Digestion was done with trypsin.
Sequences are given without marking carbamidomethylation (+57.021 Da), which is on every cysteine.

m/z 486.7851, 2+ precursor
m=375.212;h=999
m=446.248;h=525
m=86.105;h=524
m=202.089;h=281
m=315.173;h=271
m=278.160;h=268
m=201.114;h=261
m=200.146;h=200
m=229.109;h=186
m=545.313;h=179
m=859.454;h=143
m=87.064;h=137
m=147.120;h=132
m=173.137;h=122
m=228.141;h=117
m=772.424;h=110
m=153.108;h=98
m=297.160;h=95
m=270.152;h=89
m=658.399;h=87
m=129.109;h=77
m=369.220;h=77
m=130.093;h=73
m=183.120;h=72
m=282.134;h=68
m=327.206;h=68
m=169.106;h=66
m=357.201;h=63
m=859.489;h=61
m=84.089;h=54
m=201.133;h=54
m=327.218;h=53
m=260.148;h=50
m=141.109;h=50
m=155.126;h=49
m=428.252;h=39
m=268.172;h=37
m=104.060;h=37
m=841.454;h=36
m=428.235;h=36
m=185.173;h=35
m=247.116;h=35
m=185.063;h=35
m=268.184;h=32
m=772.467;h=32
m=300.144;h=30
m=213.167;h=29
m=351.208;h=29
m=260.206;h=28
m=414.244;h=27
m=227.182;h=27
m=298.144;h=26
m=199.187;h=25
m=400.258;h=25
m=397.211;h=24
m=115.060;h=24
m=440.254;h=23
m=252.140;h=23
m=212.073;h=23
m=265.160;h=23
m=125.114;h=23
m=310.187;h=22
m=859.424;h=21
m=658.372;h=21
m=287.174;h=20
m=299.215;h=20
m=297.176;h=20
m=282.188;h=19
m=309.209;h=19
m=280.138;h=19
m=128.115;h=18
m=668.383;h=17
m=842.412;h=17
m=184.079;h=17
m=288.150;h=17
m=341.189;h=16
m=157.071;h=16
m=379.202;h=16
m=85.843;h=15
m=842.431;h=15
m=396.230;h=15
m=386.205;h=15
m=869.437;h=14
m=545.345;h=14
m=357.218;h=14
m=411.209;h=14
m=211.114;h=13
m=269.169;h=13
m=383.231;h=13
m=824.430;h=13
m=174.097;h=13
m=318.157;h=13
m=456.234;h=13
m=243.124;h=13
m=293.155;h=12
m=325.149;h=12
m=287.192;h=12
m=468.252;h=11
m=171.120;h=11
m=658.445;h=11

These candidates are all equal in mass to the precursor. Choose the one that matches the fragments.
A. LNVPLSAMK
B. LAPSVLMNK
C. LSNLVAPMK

Answer: C, LSNLVAPMK.

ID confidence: confident
Fragment annotation:
375.212	y3
446.248	y4
545.313	y5
658.399	y6
772.424	y7
859.454	y8
428.252	b4
428.235	y4-H2O
841.454	y8-H2O
842.431	y8-NH3
297.160	b3-H2O
298.144	b3-NH3
287.174	a3
400.258	a4
327.206	NLV internal